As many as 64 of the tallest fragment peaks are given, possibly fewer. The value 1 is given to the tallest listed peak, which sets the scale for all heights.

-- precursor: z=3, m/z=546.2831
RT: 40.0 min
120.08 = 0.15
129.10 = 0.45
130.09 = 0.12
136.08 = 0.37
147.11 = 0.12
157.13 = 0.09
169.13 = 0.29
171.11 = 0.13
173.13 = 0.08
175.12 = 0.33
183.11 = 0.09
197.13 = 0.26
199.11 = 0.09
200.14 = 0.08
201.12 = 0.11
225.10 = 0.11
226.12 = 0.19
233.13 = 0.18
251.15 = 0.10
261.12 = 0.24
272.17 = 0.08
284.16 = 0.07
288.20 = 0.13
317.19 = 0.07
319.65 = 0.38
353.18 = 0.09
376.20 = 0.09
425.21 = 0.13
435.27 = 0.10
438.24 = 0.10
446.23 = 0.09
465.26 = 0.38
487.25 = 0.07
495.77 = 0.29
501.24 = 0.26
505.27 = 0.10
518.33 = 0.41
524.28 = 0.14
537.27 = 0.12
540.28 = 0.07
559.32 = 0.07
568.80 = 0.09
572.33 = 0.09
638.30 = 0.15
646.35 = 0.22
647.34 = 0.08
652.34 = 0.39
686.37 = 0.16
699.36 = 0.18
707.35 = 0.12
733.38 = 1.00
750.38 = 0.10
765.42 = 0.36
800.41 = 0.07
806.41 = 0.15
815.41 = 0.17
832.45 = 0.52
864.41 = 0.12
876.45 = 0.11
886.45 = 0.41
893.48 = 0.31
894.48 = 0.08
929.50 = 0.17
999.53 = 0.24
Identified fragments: {"175.12": "y(1)", "288.20": "y(2)", "435.27": "y(3)", "572.33": "y(4)", "686.37": "y(5)", "815.41": "y(6)", "886.45": "y(7)", "999.53": "y(8)", "568.80": "y(9)++", "750.38": "y(12)++", "225.10": "b(2)", "501.24": "b(4)", "638.30": "b(5)", "319.65": "b(5)++", "376.20": "b(6)++", "733.38": "b(6)-H2O", "540.28": "parent-H2O+++", "120.08": "imm F", "136.08": "imm Y"}
Candidates, best first:
  HSYLHLAENHFIR 99%
Mods: none
Molecular formula: C75H109N23O19
Explained intensity: 36%
Backbone bonds with an ion: 11 of 12
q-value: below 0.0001
Precursor neutral mass: 1635.827 Da
Probable second peptide in the scan: TPQIQVYSR, charge 2, m/z 546.30; its peaks: b(2) 199.11, y(3) 425.21, y(4) 524.28, y(5) 652.34, y(6) 765.42, y(7) 893.48

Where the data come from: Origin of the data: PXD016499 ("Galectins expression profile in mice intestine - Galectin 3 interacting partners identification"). Source organism: Mus musculus. The study asks whether glycolipid- and galectin-driven (GL-Lect) endocytosis operates in mouse intestinal enterocytes. Galectins in jejunum enterocyte lysates were enriched with lactose beads and identified by MS. His-tagged galectin-3 bound to jejunum (versus PBS alone) was pulled down with Ni-NTA to identify its binding partners. The sample: strain: C57BL/6; material: jejunum enterocytes. The proteins were cleaved with trypsin. Fragmentation was done with HCD.